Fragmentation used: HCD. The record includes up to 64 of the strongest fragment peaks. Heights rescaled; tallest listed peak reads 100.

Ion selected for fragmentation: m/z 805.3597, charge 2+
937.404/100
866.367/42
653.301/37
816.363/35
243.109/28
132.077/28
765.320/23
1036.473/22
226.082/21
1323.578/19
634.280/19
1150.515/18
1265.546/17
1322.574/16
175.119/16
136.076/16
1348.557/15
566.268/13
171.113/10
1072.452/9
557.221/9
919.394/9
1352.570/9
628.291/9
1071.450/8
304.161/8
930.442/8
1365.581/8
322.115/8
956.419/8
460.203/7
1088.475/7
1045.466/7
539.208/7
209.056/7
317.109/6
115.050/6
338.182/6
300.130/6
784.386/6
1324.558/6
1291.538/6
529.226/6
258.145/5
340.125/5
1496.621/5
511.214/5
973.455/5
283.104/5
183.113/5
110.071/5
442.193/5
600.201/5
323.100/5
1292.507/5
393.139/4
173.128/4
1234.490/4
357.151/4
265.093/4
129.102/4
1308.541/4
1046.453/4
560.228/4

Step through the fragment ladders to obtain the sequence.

Precursor at m/z 805.3597 and 2+, hence neutral mass 1608.705 Da.

Starting from water plus a proton (19.018), the y series reads from the C-terminus:
y1 175.119: +156.101 = R
y2 304.161: +129.042 = E
y(n) 634.280: +330.119 = an open gap
y(n) 765.320: +131.040 = M
y(n) 866.367: +101.047 = T
y(n) 937.404: +71.037 = A
y(n) 1036.473: +99.069 = V
y(n) 1150.515: +114.042 = N
y(n) 1265.546: +115.031 = D
y(n) 1352.570: +87.024 = S
y(n) 1496.621: +144.051 = a gap that could be G + S
Going from the last y ion to the whole peptide (MH+): 113.09 = L/I

b series | from N-terminus | start H+ (1.007):
b2 171.113: +170.106 = a gap that could be A + V, or G + L/I
b3 258.145: +87.032 = S
b5 460.203: +202.058 = a gap that could be A + M, or D + S

Given the precursor mass, the b ion at 171.113 and the y ion at 1496.621 break bonds that are 57.01 apart: G

From these steps alone: LGSSDNVATM[gap 330.119]ER. Mass does not tell L from I, so L stands for either.

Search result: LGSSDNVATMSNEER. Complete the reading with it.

330.119 Da is SNE, whose residues add up to 330.118.
The peptide's calculated mass is 1608.705 Da.

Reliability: 99%
Matched peaks:
175.12	y1 +R
304.16	y2 +E
634.28	y5 +SNE
765.32	y6 +M
866.37	y7 +T
937.40	y8 +A
1036.47	y9 +V
1150.52	y10 +N
1265.55	y11 +D
1352.57	y12 +S
1496.62	y14 +GS
171.11	b2 +LG
258.15	b3 +S
460.20	b5 +SD
919.39	y8-H2O
442.19	b5-H2O
557.22	b6-NH3
1045.47	b11-H2O
1046.45	b11-NH3
317.11	internal SDN